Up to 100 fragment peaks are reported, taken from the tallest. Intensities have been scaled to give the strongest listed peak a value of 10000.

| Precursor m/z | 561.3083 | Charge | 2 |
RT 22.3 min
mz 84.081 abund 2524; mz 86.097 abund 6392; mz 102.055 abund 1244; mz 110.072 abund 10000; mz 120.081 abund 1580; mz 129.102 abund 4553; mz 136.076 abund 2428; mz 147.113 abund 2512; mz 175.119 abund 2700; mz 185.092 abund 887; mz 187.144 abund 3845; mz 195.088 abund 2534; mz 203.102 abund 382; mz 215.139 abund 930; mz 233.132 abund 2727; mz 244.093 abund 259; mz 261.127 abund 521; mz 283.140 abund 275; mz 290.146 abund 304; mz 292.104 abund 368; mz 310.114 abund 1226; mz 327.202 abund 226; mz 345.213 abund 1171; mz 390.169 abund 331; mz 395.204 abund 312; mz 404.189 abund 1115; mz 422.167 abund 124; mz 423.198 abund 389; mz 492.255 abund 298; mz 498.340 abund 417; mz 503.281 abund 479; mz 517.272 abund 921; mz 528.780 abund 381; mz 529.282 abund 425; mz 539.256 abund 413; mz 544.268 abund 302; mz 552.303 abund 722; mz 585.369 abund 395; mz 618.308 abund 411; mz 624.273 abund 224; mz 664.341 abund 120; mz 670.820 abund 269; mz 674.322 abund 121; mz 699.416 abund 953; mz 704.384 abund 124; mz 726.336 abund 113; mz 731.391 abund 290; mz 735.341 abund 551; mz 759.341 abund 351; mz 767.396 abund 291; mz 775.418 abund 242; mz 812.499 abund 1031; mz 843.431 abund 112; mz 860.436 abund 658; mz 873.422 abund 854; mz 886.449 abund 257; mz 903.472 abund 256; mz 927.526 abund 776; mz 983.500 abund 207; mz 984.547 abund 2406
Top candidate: HGDINSPLLR - near certain
Modifications: none
Calculated mass: 1120.5989 Da
Mass error: +2.8 ppm
Explained intensity: 47%
Neutral mass: 1120.602 Da
Residues whose order the peaks leave open: P7-L9
Interpreted peaks: 175.119 y(1), 498.340 y(4), 585.369 y(5), 699.416 y(6), 812.499 y(7), 927.526 y(8), 984.547 y(9), 195.088 b(2), 310.114 b(3), 423.198 b(4), 624.273 b(6), 292.104 b(3)-H2O, 395.204 a(4), 552.303 precursor-H2O 2+, 185.092 internal SP, 86.097 immonium L/I, 110.072 immonium H

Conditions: Digest: trypsin. These spectra were measured on Q Exactive HF.